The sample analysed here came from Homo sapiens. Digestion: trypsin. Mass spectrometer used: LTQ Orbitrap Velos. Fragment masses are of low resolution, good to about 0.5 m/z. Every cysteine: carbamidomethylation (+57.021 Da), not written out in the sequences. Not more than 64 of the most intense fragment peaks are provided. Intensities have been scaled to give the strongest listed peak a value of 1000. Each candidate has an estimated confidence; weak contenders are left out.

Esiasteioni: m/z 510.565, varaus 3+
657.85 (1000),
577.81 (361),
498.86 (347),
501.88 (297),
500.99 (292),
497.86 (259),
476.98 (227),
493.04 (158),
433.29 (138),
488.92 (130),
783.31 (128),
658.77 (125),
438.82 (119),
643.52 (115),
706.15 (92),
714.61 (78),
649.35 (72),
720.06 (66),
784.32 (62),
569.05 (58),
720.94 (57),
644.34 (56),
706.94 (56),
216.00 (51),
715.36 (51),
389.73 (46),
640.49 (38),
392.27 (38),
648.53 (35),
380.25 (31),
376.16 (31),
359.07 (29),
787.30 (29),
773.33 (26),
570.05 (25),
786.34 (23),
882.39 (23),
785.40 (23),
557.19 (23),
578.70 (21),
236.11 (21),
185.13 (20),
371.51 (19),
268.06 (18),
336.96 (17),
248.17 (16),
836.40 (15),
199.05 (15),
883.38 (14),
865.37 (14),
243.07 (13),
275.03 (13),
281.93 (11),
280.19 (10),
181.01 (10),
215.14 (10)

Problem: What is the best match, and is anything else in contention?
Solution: TNCCESSEQIK[Label:13C(6)15N(2)]R[Label:13C(6)15N(4)]
Probability correct: 99%

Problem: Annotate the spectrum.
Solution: 185.13 [y1], 216.00 [b2], 359.07 [b3-NH3], 376.16 [b3], 389.73 [y6 2+], 433.29 [y7 2+], 476.98 [y11 3+], 488.92 [y8-H2O 2+], 497.86 [y8 2+], 577.81 [y9 2+], 657.85 [y10 2+], 706.15 [y11-H2O 2+ or y11-NH3 2+]

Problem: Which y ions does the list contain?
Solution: y1, y6, y7, y8, y9, y10 and y11.